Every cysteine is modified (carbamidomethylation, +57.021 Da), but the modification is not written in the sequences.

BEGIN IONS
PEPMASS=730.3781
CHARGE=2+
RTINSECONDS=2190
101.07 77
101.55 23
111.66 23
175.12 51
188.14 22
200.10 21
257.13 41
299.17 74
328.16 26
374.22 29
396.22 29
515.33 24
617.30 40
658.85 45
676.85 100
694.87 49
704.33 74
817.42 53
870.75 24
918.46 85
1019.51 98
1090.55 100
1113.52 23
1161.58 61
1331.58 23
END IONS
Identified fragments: y11 = 1090.55, y10 = 1019.51, y9 = 918.46, immonium Q = 101.07, y7 = 704.33, b3 = 299.17, y12 = 1161.58, y8 = 817.42, y1 = 175.12, int(GQA) = 257.13, y6 = 617.30, y3 = 374.22, int(GQAA) = 328.16, int(QA) = 200.10
Proposed sequence: LGQAATTLSGGEAQR - 99%
Modifications: none | Molecular formula: C59H102N20O23 | Calculated mass: 1458.7427 Da | Precursor mass error: -0.7 ppm | Intensity explained: 68% | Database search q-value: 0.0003 | Species: Vibrio anguillarum | Neutral mass: 1458.742 Da | Stretches of unproven order: L1-Q3, G10-E12, A13-Q14

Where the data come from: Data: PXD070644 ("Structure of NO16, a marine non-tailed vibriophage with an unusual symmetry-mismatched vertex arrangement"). Species listed for the study: Vibrio anguillarum and Elsinorevirus NO16. The sample: strain: NO16; material: purified virions; extract: S-Trap trypsin digestion; genome: MH730557. Digestion of the proteins employed trypsin. Fragmentation was carried out by HCD, with Orbitrap Exploris 240 as the instrument.